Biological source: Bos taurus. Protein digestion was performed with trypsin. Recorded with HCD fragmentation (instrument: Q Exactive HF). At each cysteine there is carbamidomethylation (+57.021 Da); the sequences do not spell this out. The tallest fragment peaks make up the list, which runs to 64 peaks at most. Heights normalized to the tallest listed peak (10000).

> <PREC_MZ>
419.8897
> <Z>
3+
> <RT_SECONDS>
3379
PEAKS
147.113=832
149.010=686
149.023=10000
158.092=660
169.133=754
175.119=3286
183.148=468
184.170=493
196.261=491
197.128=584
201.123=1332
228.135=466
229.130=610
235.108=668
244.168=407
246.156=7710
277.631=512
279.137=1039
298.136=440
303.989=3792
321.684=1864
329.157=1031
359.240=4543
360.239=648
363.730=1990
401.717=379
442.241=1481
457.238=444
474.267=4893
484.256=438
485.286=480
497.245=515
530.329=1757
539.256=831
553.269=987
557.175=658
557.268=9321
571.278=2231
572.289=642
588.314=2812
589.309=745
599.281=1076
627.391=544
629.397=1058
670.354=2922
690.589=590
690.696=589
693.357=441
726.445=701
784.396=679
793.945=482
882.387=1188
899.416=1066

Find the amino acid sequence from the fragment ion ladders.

The precursor has m/z 419.8897 and charge 3+, which gives a neutral mass of 1256.647 Da.

y ions: C-terminus first, starting mass water plus a proton (19.018):
y1 175.119: +156.101 = R
y2 246.156: +71.037 = A
y3 359.240: +113.084 = L/I
y4 474.267: +115.027 = D
y5 588.314: +114.047 = N
From the last y ion to the intact peptide (MH+): 669.34 = a gap, not read here

b series | from N-terminus | start H+ (1.007):
b? 329.157: +328.150 = a gap, not read here
b? 442.241: +113.084 = L/I
b? 557.268: +115.027 = D
b? 670.354: +113.086 = L/I
b? 784.396: +114.042 = N
b? 899.416: +115.020 = D
Delta (MH+ - H2O - last b): 340.23 = a gap, not read here

From these steps alone: (328.150 Da)LDLNDLAR. Each L may be isoleucine.

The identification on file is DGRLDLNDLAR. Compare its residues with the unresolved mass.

328.150 = DGR (calculated 328.150)
Calculated mass 1256.647 Da; observed 1256.647 Da.

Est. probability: 99%
Labelled peaks: {"158.092": "y1-NH3", "175.119": "y1", "228.135": "internal LN", "229.130": "y2-NH3", "246.156": "y2", "279.137": "b5 2+", "329.157": "b3", "359.240": "y3", "442.241": "b4", "457.238": "y4-NH3", "474.267": "y4", "539.256": "b5-H2O", "557.268": "b5", "571.278": "y5-NH3", "588.314": "y5", "670.354": "b6", "784.396": "b7", "882.387": "b8-NH3", "899.416": "b8"}